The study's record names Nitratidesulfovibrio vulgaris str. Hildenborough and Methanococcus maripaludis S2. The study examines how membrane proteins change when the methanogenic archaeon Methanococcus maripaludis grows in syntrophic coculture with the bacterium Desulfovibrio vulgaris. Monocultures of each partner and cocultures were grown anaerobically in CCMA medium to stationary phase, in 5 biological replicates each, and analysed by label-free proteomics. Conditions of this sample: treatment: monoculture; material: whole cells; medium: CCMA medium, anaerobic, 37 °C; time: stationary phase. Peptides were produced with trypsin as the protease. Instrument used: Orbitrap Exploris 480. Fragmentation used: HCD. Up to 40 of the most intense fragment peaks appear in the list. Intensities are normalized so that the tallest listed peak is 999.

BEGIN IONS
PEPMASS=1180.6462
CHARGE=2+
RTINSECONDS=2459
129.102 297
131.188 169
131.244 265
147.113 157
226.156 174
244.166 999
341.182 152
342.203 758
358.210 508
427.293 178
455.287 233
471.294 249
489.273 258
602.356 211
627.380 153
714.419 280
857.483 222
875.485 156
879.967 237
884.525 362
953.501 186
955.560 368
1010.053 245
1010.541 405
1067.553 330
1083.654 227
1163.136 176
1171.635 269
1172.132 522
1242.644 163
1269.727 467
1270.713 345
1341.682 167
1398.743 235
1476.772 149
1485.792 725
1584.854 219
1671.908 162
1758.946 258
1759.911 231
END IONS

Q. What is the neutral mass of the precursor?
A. Multiplying (m/z − 1.00728) by 2 gives a neutral mass of 2359.278 Da.

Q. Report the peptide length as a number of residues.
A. 23 residues.

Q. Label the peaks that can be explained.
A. 147.113 is y1 +K | 244.166 is y2 +P | 358.210 is y3 +N | 471.294 is y4 +L | 627.380 is y6 +GV | 714.419 is y7 +S | 884.525 is y9 +GL | 955.560 is y10 +A | 1083.654 is y11 +K | 1269.727 is y13 +GE | 1398.743 is y14 +E | 1485.792 is y15 +S | 1584.854 is y16 +V | 1671.908 is y17 +S | 1758.946 is y18 +S | 879.967 is y18 2+ | 953.501 is y19 2+ +F | 1010.053 is y20 2+ +L | 1067.553 is y21 2+ +D | 342.203 is b3 +LLD | 455.287 is b4 +L | 602.356 is b5 +F | 875.485 is b8 +SSV | 1476.772 is b14 | 129.102 is y1-H2O | 226.156 is y2-H2O | 341.182 is y3-NH3 | 857.483 is b8-H2O | 427.293 is a4 | 1171.635 is precursor-H2O 2+ | 1172.132 is precursor-NH3 2+ | 489.273 is int. LDLF

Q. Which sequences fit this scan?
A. LLDLFSSVSEGEKAGLSGVLNPK
Confidence: 99%

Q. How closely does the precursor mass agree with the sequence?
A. Taking 1180.6390 as the calculated m/z, the error equals +6.1 ppm.